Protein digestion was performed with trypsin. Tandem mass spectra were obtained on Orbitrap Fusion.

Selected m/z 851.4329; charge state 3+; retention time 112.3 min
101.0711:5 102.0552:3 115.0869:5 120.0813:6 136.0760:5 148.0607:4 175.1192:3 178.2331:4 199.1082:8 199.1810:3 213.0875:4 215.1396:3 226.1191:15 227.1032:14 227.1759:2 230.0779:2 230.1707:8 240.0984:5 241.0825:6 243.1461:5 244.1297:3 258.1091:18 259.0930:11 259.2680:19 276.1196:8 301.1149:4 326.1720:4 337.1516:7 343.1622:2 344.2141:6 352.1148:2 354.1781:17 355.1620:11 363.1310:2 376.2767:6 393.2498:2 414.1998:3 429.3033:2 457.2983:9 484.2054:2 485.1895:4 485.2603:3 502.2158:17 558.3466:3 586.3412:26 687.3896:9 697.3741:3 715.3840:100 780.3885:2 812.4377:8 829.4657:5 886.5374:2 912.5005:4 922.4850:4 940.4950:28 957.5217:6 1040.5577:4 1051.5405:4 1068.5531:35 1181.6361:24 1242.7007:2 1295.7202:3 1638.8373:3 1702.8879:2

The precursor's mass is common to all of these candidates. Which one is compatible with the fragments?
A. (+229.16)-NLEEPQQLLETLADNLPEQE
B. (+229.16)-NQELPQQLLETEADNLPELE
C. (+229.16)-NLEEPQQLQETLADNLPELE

Candidate A. Matched fragment ions of the b and y series: 11 for A, 2 for B and 9 for C.

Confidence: 99%
Annotation: 101.07 (immonium Q); 102.06 (immonium E); 148.06 (y1); 199.11 (internal EP-CO); 199.18 (internal LL-CO); 215.14 (internal TL); 226.12 (internal PQ); 227.10 (internal EP); 227.18 (internal LL); 230.08 (internal DN); 230.17 (intact tag); 258.11 (y2-H2O); 259.09 (y2-NH3); 276.12 (y2); 301.11 (internal ADN); 337.15 (internal EPQ-H2O); 343.16 (internal DNL); 344.21 (b1); 354.18 (internal PQQ); 355.16 (internal EPQ); 414.20 (internal LADN); 429.30 (a2); 457.30 (b2); 484.21 (y4-H2O); 485.19 (y4-NH3); 502.22 (y4); 558.35 (a3); 586.34 (b3); 687.39 (a4); 697.37 (b4-H2O); 715.38 (b4); 812.44 (b5); 912.50 (a6); 922.49 (b6-H2O); 940.50 (b6); 1040.56 (a7); 1068.55 (b7); 1181.64 (b8)